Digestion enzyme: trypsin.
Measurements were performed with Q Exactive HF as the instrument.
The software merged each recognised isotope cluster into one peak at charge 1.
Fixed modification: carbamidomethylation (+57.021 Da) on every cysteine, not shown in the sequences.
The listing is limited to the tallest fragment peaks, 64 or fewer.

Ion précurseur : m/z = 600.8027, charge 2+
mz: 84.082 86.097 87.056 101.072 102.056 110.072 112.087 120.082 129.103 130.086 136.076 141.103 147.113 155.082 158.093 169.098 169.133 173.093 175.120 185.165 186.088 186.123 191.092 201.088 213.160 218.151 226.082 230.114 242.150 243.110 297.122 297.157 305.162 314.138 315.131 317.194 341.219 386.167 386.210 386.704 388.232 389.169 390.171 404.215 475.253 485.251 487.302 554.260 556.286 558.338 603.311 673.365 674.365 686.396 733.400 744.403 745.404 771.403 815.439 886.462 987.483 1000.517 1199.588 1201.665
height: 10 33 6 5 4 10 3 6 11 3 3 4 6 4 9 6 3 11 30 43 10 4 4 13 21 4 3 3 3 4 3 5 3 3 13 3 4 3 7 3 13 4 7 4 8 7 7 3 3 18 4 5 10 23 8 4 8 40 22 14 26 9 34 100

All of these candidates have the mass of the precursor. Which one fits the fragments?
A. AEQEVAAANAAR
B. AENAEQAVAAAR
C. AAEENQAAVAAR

B, which is AENAEQAVAAAR. b and y ions with a match: 4 for A, 11 for B and 5 for C.

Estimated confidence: very high
Peak labels: 175.12 (y1); 317.19 (y3); 388.23 (y4); 487.30 (y5); 558.34 (y6); 686.40 (y7); 815.44 (y8); 1000.52 (y10); 201.09 (b2); 315.13 (b3); 386.17 (b4); 158.09 (y1-NH3); 297.12 (b3-H2O); 173.09 (a2); 242.15 (int. AVA); 87.06 (imm. N); 101.07 (imm. Q); 102.06 (imm. E); 112.09 (imm. R-NH3)